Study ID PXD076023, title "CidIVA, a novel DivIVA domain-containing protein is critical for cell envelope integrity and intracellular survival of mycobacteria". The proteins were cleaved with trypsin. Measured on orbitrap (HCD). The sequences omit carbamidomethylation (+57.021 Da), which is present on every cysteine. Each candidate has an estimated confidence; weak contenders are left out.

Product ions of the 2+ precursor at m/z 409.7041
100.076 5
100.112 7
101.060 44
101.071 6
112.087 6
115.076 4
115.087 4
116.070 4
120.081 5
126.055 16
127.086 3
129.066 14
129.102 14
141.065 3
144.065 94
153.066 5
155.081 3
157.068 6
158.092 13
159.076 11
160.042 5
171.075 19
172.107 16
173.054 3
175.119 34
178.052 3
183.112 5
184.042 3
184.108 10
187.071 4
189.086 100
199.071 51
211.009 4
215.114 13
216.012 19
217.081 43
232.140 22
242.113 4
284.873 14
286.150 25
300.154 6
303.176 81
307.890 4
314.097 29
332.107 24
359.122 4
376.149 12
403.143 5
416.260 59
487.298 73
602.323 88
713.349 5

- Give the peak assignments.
  189.09 a2 | 602.32 y6 | 303.18 y3 | 487.30 y5 | 416.26 y4 | 199.07 b2-H2O | 217.08 b2 | 175.12 y1 | 314.10 b3-H2O | 286.15 y3-NH3 | 332.11 b3 | 232.14 y2 | 129.07 internal AG | 215.11 y2-NH3 | 158.09 y1-NH3 | 159.08 internal DA-CO | 112.09 immonium R-NH3 | 101.07 internal AG-CO | 300.15 internal DAI | 403.14 b4 | 187.07 internal DA

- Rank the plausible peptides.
  1. DTDAIAGR	near certain

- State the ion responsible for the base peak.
  The annotation at m/z 189.086 is a2, which stands for the first 2 residues (DT), charge 1+, minus CO.